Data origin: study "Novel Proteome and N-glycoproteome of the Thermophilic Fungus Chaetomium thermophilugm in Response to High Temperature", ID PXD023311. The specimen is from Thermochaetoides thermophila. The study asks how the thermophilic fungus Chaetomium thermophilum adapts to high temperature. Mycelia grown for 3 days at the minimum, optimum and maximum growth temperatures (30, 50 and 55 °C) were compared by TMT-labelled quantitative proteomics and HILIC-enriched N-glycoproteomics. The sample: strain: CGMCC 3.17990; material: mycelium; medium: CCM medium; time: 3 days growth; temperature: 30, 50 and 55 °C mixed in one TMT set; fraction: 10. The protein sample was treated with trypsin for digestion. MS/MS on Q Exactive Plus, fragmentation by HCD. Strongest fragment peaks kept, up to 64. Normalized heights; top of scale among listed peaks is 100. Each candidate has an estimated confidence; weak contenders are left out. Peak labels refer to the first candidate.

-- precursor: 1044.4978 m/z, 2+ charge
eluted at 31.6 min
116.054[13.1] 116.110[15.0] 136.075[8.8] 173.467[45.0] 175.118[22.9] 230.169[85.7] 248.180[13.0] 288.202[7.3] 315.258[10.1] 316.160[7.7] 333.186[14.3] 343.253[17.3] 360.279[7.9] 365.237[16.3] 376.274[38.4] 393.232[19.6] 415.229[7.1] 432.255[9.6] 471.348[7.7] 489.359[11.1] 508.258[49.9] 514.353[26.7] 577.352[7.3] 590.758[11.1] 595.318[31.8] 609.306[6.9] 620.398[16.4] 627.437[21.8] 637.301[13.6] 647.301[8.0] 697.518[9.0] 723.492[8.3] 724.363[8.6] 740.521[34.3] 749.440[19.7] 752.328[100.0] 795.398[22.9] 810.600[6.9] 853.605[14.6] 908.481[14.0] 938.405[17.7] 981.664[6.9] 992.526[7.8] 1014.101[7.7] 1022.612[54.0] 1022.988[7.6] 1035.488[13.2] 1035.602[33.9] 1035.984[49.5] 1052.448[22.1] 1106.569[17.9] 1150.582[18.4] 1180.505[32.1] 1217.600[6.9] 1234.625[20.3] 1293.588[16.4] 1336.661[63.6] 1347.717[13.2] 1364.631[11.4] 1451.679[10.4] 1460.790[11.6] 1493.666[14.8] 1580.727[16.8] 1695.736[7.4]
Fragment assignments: y(1)+ = 175.118, y(3)+ = 333.186, y(4)+ = 432.255, y(5)+ = 595.318, y(6)+ = 724.363, y(7)+ = 795.398, y(8)+ = 908.481, y(10)+ = 1150.582, y(11)+ = 1336.661, y(12)+ = 1451.679, y(13)+ = 1580.727, b(1)+ = 393.232, b(2)+ = 508.258, b(3)+ = 637.301, b(4)+ = 752.328, b(5)+ = 938.405, b(6)+ = 1052.448, b(7)+ = 1180.505, b(8)+ = 1293.588, b(9)+ = 1364.631, b(10)+ = 1493.666, y(3)-NH3+ = 316.160, y(4)-NH3+ = 415.229, a(1)+ = 365.237, a(3)+ = 609.306, prec-H2O++ = 1035.488, prec-NH3++ = 1035.984, Y immonium = 136.075, whole tag = 230.169
What it could be:
1. (+229.16)-YDEDWNQIAEYVGTR (0.99)
Modifications: a TMT 6/10/11-plex tag on the N-terminus | Calculated mass: 2086.9799 Da | Backbone bonds with an ion: 13 of 14 | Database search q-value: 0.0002 | Protein: Uncharacterized protein (CTHT_0034160, G0S647) | Species: Chaetomium thermophilum | Neutral mass: 2086.981 Da